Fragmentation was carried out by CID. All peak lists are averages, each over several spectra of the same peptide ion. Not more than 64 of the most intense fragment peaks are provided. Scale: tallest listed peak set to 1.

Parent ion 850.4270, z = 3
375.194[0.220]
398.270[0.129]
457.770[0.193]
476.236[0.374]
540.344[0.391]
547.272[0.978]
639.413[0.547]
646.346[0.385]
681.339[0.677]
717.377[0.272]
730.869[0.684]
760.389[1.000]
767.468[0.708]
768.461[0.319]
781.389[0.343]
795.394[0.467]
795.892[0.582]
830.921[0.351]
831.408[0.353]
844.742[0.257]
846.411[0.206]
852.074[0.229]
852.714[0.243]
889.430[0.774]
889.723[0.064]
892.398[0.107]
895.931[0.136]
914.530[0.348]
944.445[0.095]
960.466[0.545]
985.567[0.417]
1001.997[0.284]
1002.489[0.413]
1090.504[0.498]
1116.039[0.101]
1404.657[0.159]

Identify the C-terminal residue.
Arginine (R)

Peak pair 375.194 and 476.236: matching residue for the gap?
The peaks are 101.042 apart, matching threonine (T) with residue mass 101.048.

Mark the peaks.
375.19 y3 +AER; 476.24 y4 +T; 547.27 y5 +A; 646.35 y6 +V; 760.39 y7 +N; 889.43 y8 +E; 960.47 y9 +A; 1404.66 y13; 398.27 b4; 540.34 b6 +AA; 639.41 b7 +V; 767.47 b8 +Q; 914.53 b9 +F; 457.77 b9^2; 985.57 b10 +A; 681.34 b13^2 +C(cam)TD; 730.87 b14^2 +V; 795.39 b15^2 +E; 830.92 b16^2 +A; 1002.00 b19^2 +ENV; 844.74 prec-NH3^3; 768.46 b8 iso1; 795.89 b15^2 iso1; 1002.49 b19^2 iso1

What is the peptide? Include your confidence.
KVAVAAVQFAC(cam)TDVEAENVATAER
Confidence in the match: 99%